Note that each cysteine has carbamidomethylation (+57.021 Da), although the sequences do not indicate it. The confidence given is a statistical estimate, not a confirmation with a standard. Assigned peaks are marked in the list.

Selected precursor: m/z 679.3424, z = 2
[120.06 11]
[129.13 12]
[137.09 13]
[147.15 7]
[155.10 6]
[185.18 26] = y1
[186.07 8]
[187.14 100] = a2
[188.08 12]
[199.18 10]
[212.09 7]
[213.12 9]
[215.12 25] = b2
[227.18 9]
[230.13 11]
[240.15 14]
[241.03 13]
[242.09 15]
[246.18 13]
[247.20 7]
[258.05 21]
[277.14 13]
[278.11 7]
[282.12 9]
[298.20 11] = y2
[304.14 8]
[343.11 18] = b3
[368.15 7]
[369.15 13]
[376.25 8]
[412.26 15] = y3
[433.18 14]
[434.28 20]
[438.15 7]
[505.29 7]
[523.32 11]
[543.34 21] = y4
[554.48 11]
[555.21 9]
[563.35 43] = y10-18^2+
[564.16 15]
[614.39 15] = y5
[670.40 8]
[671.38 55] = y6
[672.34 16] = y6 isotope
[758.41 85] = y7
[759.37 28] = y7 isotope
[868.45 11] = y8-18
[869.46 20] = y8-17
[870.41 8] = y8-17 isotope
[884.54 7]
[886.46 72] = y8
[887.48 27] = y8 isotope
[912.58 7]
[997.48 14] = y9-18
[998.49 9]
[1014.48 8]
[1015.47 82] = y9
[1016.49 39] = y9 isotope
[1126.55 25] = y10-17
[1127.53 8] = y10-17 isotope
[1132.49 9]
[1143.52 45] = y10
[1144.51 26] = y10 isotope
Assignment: TLQEQSGAMNIR[Label:13C(6)15N(4)] (99%)
Mass error: +0.5 ppm | Matched intensity: 67% | Source protein: Vacuolar protein sorting-associated protein 52 homolog (VPS52, Q8N1B4) | Residues: 146-157 | Order not fixed by the main ion series: T1-L2

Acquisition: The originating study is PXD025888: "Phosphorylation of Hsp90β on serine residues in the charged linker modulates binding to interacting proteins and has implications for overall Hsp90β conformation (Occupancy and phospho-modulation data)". Taxonomy: Homo sapiens. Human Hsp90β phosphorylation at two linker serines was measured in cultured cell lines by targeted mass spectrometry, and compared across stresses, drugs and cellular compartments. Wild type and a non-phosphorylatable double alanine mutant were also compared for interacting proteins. The measurements were made on Orbitrap Fusion. MS2 resolution: low (0.5 m/z tolerance).